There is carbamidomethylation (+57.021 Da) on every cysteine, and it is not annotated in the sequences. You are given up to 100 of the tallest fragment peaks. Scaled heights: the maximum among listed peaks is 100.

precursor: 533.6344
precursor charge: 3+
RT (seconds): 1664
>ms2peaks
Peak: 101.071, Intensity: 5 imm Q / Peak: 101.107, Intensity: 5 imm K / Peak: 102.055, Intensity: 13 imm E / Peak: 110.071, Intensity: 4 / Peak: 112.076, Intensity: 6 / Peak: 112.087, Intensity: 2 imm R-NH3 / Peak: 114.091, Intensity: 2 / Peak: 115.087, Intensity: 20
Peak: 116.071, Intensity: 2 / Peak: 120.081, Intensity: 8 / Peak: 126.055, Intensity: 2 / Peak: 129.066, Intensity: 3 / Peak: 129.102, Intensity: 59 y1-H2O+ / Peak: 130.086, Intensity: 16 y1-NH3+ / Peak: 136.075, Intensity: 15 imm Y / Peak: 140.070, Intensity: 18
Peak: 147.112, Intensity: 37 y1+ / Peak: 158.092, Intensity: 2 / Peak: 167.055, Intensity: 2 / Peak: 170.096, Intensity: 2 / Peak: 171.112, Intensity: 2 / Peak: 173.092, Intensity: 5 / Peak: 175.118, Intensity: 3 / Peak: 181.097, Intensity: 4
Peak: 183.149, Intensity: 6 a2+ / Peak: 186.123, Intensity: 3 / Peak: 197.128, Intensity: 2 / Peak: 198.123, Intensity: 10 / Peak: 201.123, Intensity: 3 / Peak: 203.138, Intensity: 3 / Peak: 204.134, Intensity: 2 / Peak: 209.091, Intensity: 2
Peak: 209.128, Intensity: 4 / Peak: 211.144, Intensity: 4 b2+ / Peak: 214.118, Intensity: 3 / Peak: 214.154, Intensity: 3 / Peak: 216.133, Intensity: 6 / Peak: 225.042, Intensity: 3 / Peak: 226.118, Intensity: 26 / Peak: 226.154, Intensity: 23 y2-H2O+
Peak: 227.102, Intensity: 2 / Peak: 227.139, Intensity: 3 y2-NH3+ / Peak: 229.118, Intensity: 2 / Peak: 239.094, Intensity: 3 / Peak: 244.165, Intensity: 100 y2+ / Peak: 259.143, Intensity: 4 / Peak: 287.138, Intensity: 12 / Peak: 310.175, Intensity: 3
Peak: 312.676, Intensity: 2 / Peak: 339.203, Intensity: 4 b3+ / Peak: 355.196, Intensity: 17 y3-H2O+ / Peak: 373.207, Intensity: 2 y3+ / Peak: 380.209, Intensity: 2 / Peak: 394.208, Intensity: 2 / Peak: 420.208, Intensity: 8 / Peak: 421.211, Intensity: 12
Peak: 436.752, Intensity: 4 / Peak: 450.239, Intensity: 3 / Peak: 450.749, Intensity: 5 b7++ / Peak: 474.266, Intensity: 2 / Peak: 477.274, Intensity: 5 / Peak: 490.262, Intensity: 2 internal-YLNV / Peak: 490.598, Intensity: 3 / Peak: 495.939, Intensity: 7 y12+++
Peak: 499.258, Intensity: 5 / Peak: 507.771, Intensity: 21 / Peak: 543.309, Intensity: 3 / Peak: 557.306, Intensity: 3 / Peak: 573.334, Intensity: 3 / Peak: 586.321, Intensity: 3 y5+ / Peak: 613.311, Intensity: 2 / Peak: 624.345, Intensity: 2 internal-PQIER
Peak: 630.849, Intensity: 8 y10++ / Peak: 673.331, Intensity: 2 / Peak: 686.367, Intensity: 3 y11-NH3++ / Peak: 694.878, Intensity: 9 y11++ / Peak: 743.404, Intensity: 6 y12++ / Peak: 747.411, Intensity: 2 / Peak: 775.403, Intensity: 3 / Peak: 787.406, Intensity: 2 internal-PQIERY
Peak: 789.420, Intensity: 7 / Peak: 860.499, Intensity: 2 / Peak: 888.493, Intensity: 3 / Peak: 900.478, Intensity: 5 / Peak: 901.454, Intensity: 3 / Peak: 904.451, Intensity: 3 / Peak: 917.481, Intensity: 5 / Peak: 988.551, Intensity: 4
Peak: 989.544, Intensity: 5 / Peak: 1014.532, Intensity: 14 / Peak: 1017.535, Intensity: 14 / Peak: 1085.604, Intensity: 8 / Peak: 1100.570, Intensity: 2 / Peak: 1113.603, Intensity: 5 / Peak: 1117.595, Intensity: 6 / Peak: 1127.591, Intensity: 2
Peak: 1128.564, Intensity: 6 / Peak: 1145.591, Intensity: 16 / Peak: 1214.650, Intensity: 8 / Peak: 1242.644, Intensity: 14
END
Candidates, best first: {"IPQIERYLNVEPK": "near certain"}
Mods: none | Elemental formula: C73H119N19O21 | Precursor error: -0.9 ppm | Intensity explained: 47% | Backbone bonds with an ion: 8 of 12 | Order not fixed by the main ion series: I4-Y7, N9-V10

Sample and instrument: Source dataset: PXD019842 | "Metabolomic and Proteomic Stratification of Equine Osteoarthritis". The specimen is from Equus caballus. The sample: material: synovial fluid; extract: ProteoMiner depleted. Proteins were proteolysed with trypsin. The instrument used was Q Exactive.